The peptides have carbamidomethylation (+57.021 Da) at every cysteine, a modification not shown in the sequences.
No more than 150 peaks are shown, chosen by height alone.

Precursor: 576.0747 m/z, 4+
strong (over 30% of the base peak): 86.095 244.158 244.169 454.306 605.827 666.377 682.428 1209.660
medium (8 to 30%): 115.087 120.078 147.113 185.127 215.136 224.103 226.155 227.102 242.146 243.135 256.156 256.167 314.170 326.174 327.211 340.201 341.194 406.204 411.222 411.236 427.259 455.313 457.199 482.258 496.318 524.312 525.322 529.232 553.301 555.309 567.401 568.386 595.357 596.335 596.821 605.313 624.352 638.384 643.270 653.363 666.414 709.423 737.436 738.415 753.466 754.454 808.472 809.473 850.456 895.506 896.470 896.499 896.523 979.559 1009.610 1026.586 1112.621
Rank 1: AALAPELALEIPSGSQADIPLPK (90%)
Mods: none | Elemental formula: C104H173N25O33 | Calculated mass: 2300.2628 Da | Explained intensity: 47% | Bond coverage: 14 of 22 | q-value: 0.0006 | Neutral mass: 2300.270 Da | Order not fixed by the main ion series: A1-L3, P5-E6, L9-E10, S13-Q16, P20-L21
Identified fragments:
86.095: immonium L/I
115.087: a2
147.113: y1
226.155: y2-H2O
244.169: y2
256.167: b3
326.174: int DIP
327.211: b4
427.259: int ELAL
454.306: y4
455.313: y4 iso1
524.312: int PELAL
553.301: b6
567.401: y5
596.335: y12-H2O 2+
596.821: y12-NH3 2+
653.363: y13-NH3 2+
666.377: b7
682.428: y6
737.436: b8
753.466: y7
979.559: b10
1112.621: y11
1209.660: y12

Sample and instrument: The sample is from Homo sapiens. Tryptic digest of 4 µg cell lysate injected directly on a 2 m, 100 µm i.d. monolithic silica C18 capillary column; 8 h gradient at 500 nL/min; TripleTOF 5600; UniProt search, 1% FDR. Digestion of the proteins employed trypsin. Measurements were performed with TripleTOF 5600 as the instrument.